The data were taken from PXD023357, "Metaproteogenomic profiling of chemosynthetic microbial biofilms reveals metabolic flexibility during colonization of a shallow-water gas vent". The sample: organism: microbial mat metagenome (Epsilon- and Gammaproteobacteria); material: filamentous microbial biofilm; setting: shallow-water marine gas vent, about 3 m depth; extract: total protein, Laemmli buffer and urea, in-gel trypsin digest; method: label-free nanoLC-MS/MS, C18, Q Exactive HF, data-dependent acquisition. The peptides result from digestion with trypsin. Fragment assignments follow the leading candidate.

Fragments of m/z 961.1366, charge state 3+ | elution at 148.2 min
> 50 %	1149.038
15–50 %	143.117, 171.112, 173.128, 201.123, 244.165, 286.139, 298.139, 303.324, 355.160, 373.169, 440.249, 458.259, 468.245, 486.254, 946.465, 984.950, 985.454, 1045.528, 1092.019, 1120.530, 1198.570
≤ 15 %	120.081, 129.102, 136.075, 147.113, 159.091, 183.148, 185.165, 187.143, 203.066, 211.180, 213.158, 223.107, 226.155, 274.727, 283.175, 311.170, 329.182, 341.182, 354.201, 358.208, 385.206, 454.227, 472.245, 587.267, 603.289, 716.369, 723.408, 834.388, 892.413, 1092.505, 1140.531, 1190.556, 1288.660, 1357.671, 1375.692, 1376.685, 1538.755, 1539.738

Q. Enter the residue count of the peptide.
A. 26 residues long.

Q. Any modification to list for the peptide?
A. Yes, it bears deamidation on N16.

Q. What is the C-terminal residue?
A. Lysine (K)

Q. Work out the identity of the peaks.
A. y1 +K (147.113) | y2 +P (244.165) | y3 +N (358.208) | y4 +N (472.245) | y5 +M (603.289) | y6 +L (716.369) | y8 +TE (946.465) | y9 +V (1045.528) | y11 +N(deam)K (1288.660) | y12 +S (1375.692) | y13 +Y (1538.755) | y14^2 +E (834.388) | y16^2 +WD (984.950) | y18^2 +TI (1092.019) | y19^2 +G (1120.530) | y20^2 +G (1149.038) | y21^2 +V (1198.570) | b2 +GL (171.112) | b3 +D (286.139) | b4 +S (373.169) | b5 +L (486.254) | y1-H2O (129.102) | y2-H2O (226.155) | y3-NH3 (341.182) | y12-H2O (1357.671) | y20-NH3^2 (1140.531) | b4-H2O (355.160) | b5-H2O (468.245) | a2 (143.117) | a5 (458.259) | int(SL-CO) (173.128) | int(LV-CO) (185.165) | int(SL) (201.123) | int(DS) (203.066) | int(LV) (213.158) | int(GGTI) (329.182) | Imm-Y (136.075) | Imm-W (159.091) | y16^2 isotope (985.454) | y12 isotope (1376.685)

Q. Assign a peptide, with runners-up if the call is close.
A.
  GLDSLVGGTIWDEYSN(deam)KVTELMNNPK	99%

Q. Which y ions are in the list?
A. y1, y2, y3, y4, y5, y6, y8, y9, y11, y12, y13, y14, y16, y18, y19, y20 and y21.